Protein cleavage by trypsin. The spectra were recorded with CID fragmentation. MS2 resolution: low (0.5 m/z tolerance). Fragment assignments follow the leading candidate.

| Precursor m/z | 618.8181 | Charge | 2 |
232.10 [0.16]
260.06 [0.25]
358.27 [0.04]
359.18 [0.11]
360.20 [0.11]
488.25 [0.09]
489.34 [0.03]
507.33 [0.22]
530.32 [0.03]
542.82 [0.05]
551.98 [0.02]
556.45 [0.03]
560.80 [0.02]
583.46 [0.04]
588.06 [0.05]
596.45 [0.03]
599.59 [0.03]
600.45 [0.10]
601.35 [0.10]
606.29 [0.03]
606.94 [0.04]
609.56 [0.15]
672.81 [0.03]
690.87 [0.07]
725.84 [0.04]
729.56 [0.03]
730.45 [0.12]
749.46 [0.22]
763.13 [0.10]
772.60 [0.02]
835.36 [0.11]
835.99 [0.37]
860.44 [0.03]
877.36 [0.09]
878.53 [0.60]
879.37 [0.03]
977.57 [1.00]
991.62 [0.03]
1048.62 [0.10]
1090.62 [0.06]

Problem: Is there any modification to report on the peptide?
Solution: Yes, it is modified: carbamidomethylation on the N-terminus.

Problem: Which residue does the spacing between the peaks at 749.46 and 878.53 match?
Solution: Between the peaks lies a gap of 129.07, matching glutamate (E), for which the residue mass is 129.04.

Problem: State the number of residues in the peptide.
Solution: Number of residues: 10.

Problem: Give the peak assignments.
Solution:
507.33	y4
749.46	y6
878.53	y7
977.57	y8
1048.62	y9
260.06	b2
359.18	b3
488.25	b4
730.45	b6
877.36	b7
991.62	b8
1090.62	b9
232.10	a2
879.37	y7 isotope

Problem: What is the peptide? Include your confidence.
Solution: [Carbamidomethyl]-MAVEEIFNVK, probability 0.85

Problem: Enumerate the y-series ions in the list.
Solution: y4, y6, y7, y8 and y9.

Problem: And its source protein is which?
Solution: Large ribosomal subunit protein uL23 (rplW, A6QJ90), residues 40 to 49.

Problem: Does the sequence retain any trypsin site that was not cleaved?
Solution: The peptide contains none.

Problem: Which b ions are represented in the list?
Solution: b2, b3, b4, b6, b7, b8 and b9.